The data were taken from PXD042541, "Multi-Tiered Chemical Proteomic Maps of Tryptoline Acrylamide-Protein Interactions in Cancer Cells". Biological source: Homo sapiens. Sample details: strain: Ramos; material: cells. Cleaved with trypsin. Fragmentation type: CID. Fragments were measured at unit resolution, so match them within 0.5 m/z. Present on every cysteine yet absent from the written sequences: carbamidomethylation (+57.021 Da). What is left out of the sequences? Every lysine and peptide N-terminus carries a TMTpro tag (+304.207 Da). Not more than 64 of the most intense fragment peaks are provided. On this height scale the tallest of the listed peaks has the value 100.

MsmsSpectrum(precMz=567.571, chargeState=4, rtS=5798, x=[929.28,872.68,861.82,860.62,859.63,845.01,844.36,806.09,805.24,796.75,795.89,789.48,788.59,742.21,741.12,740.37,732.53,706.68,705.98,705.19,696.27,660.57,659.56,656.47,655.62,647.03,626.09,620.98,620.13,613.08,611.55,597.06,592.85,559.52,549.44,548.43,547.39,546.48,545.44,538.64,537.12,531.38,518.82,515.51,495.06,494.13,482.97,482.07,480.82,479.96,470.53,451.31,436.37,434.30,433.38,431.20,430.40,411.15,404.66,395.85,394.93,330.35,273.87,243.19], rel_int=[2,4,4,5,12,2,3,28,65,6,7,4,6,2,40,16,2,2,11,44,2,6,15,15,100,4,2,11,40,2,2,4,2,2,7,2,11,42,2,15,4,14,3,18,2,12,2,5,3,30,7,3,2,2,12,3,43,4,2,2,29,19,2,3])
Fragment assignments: 482.07 = y8^2, 538.64 = y9^2, 620.13 = y10^2, 655.62 = y11^2, 705.19 = y12^2, 740.37 = y13^2, 494.13 = y13^3, 805.24 = y14^2, 433.38 = b1, 546.48 = b2, 659.56 = b3, 330.35 = b3^2, 788.59 = b4, 394.93 = b4^2, 859.63 = b5, 430.40 = b5^2, 479.96 = b6^2, 515.51 = b7^2, 597.06 = b8^2, 872.68 = b13^2, 434.30 = b1 13C, 547.39 = b2 13C, 660.57 = b3 13C, 789.48 = b4 13C, 860.62 = b5 13C
Ranking:
#1 QILEAVAYLHEN[Deamidated]GIVHR | 0.90
PTMs: deamidation on N12 | Formula: C96[13C]7H164N26[15N]2O29 | Share of listed intensity explained: 72% | Bond coverage: 10 of 16 | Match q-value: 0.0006 | Taxon: Homo sapiens | Stretches of unproven order: H10-G13, I14-R17